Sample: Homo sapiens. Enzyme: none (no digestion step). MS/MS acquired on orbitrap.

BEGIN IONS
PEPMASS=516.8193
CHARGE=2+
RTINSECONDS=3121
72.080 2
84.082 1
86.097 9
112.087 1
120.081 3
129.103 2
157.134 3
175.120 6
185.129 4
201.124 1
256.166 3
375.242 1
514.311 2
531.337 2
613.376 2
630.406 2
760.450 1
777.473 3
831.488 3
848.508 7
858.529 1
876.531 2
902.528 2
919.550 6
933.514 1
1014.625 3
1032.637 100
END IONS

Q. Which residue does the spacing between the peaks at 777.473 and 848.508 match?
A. The difference is 71.035, which corresponds to alanine (A), residue mass 71.037.

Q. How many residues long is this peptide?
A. 9 residues.

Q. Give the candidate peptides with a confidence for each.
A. {"IAAFVISRR": 0.99}

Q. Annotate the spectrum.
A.
175.120,y1
531.337,y4
630.406,y5
777.473,y6
848.508,y7
919.550,y8
185.129,b2
256.166,b3
858.529,b8
514.311,y4-NH3
613.376,y5-NH3
760.450,y6-NH3
831.488,y7-NH3
902.528,y8-NH3
157.134,a2
1032.637,precursor
72.080,imm V
86.097,imm L/I
112.087,imm R-NH3
120.081,imm F

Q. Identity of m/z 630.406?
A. The ion observed at m/z 630.406 is y5. It represents the last 5 residues (VISRR), charge 1+.

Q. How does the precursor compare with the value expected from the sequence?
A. The m/z calculates to 516.8193, so the error is 0.0 ppm.